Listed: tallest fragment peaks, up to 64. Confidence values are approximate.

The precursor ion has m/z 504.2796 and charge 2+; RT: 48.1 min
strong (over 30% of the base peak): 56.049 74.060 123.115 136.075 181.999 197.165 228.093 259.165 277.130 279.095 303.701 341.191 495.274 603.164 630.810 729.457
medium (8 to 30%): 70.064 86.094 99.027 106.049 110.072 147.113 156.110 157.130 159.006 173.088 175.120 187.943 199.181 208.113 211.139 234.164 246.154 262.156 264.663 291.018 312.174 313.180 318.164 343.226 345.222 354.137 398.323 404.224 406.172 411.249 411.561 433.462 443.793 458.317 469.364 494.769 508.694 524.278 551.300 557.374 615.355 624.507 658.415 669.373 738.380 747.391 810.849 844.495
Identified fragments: 136.075 -> imm. Y, 279.095 -> b2, 495.274 -> parent-H2O++, 729.457 -> y7, 74.060 -> imm. T, 175.120 -> y1, 557.374 -> y5, 458.317 -> y4, 345.222 -> y3, 658.415 -> y6, 86.094 -> imm. L/I, 844.495 -> y8
Sequence: YDATVLAVR
ID confidence: 99%
Modified residues: none | Formula: C45H74N12O14 | Calculated mass: 1006.5447 Da | Precursor mass error: -0.1 ppm | Cleavages seen: 7 of 8 | Source protein: Potassium transporter TrkA (tp27, I3R1K5) | Protein positions: 347-355 | Protein's organism: Haloferax mediterranei | Neutral mass: 1006.545 Da

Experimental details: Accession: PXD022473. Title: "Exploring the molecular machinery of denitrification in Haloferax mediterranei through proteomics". The biological source of the sample is Haloferax mediterranei ATCC 33500. Sample details: strain: R-4 (ATCC 33500); material: membrane fraction (detergent micelles); genotype: wild type; treatment: anaerobic with 50 mM nitrate (denitrifying); time: 6 days anaerobic incubation; medium: 20% salt water with 0.5% yeast extract; extract: Triton X-100 solubilised membrane proteins; method: reversed-phase peptide LC, positive ESI QTOF, Auto MS/MS. The proteins were cleaved with trypsin. Ion dissociation was performed by CID.